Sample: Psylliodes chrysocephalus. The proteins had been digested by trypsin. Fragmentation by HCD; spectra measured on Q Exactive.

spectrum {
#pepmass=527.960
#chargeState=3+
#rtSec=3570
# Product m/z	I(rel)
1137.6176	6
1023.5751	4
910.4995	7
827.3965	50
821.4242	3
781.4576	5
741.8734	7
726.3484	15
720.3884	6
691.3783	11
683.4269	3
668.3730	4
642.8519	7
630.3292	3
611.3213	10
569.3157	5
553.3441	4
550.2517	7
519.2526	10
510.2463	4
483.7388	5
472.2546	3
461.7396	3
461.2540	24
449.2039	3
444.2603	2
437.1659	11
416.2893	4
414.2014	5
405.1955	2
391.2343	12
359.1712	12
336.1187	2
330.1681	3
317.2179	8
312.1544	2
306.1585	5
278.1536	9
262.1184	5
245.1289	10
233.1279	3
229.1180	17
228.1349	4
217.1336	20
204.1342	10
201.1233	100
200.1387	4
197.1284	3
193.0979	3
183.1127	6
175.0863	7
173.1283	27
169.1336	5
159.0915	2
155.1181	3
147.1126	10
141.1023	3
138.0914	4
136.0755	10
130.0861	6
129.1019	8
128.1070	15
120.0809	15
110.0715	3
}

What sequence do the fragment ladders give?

Converting the precursor at m/z 527.960 (3+) to neutral mass gives 1580.858 Da.

Stepping through the y ions from the C-terminus, beginning from water plus a proton (19.018):
y1 147.1126: +128.0948 = K
y2 204.1342: +57.0216 = G
y3 317.2179: +113.0837 = L/I
y4 416.2893: +99.0714 = V
y5 553.3441: +137.0548 = H
y6 668.3730: +115.0289 = D
y7 781.4576: +113.0846 = L/I
y8 910.4995: +129.0419 = E
y9 1023.5751: +113.0756 = L/I
y10 1137.6176: +114.0425 = N
Beyond the last y ion, up to the whole peptide (MH+): 444.25 = a gap that this step does not resolve

The steps fix [444.25 Da]NLELDHVLGK, where a mass stands for residues that they leave open. Any L could be I.

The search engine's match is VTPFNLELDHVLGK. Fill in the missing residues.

The gap of 444.25 is VTPF, calculated 444.237.
Whole peptide: calculated 1580.856 Da, measured 1580.858.

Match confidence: 99%
Fragment annotation: [(110.07, "imm(H)"), (120.08, "imm(F)"), (129.10, "y1-H2O+"), (130.09, "y1-NH3+"), (147.11, "y1+"), (173.13, "a2+"), (183.11, "b2-H2O+"), (200.14, "internal NL-CO"), (201.12, "b2+"), (204.13, "y2+"), (217.13, "internal PF-CO"), (228.13, "internal NL"), (229.12, "internal LD"), (245.13, "internal PF"), (262.12, "internal FN"), (317.22, "y3+"), (359.17, "internal PFN"), (391.23, "y7++"), (416.29, "y4+"), (461.25, "y12+++"), (472.25, "internal PFNL"), (553.34, "y5+"), (569.32, "y10++"), (642.85, "y11++"), (668.37, "y6+"), (691.38, "y12++"), (781.46, "y7+"), (910.50, "y8+"), (1023.58, "y9+"), (1137.62, "y10+")]